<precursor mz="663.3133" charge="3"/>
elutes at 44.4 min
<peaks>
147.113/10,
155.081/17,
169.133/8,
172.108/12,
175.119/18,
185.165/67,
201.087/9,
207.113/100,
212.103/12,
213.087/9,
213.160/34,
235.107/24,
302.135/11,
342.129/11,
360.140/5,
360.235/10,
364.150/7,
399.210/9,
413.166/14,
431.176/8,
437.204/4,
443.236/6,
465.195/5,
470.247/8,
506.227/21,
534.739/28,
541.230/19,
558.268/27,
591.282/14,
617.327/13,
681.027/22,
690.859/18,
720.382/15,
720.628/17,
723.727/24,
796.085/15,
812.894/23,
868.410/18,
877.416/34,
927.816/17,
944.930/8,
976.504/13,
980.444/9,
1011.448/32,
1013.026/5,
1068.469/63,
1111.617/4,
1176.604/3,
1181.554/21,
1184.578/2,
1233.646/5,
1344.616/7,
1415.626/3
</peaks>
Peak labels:
y1 147.113
y8 976.504
y11 1233.646
y11(2+) 617.327
y12(2+) 690.859
y14(2+) 812.894
y15(2+) 877.416
b2 235.107
b3 364.150
y15-H2O(2+) 868.410
a2 207.113
int. VSD 302.135
Suggested sequence: SFEDEFGTVSDKERVDK
How sure: highly likely
Not ruled out: none
Bond coverage: 6 of 16
Protein: Crooked neck-like protein 1 (Crnkl1, P63154)
Neutral mass: 1986.918 Da
Order not shown by the fragments: S1-F2, D4-E5, G7-V9, S10-D16

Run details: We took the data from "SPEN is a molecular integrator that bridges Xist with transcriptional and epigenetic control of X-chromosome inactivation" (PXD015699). This one is from Mus musculus. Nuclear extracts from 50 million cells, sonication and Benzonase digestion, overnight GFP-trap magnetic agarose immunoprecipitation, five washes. The sample: material: nuclear extract; extract: GFP-trap immunoprecipitate. Digestion: trypsin. Which instrument and fragmentation? Q Exactive HF-X and HCD.